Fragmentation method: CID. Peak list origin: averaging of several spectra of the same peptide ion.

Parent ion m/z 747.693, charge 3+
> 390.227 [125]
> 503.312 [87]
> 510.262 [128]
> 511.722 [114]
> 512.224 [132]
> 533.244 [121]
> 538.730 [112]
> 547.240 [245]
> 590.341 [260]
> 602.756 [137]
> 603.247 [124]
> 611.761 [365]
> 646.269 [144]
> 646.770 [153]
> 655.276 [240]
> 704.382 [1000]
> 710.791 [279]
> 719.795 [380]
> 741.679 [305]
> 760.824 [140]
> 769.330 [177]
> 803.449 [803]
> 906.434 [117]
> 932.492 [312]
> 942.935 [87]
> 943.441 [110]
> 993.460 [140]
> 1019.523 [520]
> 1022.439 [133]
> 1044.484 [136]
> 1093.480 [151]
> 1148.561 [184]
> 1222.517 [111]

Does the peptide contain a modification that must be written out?
No, there is none to report.

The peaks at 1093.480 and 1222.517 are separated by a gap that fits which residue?
A difference of 129.037 is observed; it matches glutamate (E), residue mass 129.043.

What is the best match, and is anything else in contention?
GPTTGIHDNEAESEVNSISGVK 0.99

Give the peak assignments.
390.227 y4
503.312 y5 +I
590.341 y6 +S
704.382 y7 +N
803.449 y8 +V
932.492 y9 +E
1019.523 y10 +S
510.262 y10 2+
1148.561 y11 +E
942.935 y18 2+
993.460 y19 2+ +T
1022.439 b10
511.722 b10 2+
1093.480 b11 +A
547.240 b11 2+
1222.517 b12 +E
611.761 b12 2+
655.276 b13 2+ +S
719.795 b14 2+ +E
769.330 b15 2+ +V
538.730 b11-NH3 2+
602.756 b12-H2O 2+
603.247 b12-NH3 2+
646.269 b13-H2O 2+
710.791 b14-H2O 2+
741.679 precursor-H2O 3+
512.224 b10 2+ isotope
646.770 b13-H2O 2+ isotope
943.441 y18 2+ isotope

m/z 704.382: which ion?
The m/z 704.382 peak is y7, meaning the last 7 residues (NSISGVK), charge 1+.

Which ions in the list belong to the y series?
y4, y5, y6, y7, y8, y9, y10, y11, y18 and y19.